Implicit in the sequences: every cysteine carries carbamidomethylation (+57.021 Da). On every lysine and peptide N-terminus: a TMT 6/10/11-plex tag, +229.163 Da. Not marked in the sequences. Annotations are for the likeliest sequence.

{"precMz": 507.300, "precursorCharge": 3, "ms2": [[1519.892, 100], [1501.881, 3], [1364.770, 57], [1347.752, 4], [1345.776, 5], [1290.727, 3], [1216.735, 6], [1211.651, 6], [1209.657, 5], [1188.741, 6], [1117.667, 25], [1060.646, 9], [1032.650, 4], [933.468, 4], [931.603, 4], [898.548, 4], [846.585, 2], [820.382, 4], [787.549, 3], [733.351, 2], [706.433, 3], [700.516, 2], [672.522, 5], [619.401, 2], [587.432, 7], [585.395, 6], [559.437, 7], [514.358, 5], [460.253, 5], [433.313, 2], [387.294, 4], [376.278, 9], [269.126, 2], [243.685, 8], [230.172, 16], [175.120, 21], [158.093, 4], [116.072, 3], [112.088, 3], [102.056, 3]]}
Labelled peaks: 1519.892 -> parent | 1117.667 -> b7 | 175.120 -> y1 | 230.172 -> whole tag | 1060.646 -> b6 | 559.437 -> a1 | 587.432 -> b1 | 1216.735 -> b8 | 1188.741 -> a8 | 1345.776 -> b9 | 672.522 -> a2 | 460.253 -> y4 | 820.382 -> y8 | 933.468 -> y9 | 1032.650 -> a6 | 158.093 -> y1-NH3 | 931.603 -> b5 | 102.056 -> Imm-E | 112.088 -> Imm-R-NH3 | 787.549 -> b3 | 700.516 -> b2 | 733.351 -> y7
Match: KISSGEGVER (0.99)
Monoisotopic mass: 1518.8772 Da; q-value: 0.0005; From protein: Large ribosomal subunit protein bL19 (rplS, Q0KD78); Precursor neutral mass: 1518.878 Da; Residues the ladder does not order: S4-G5

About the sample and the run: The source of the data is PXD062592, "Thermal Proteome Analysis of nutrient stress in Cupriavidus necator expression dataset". Organism of origin: Cupriavidus necator H16. The sample: strain: H16; material: cells. Protease: trypsin. Note that the instrument was Q Exactive. Fragments with a clear isotope pattern were recalculated as singly charged ions.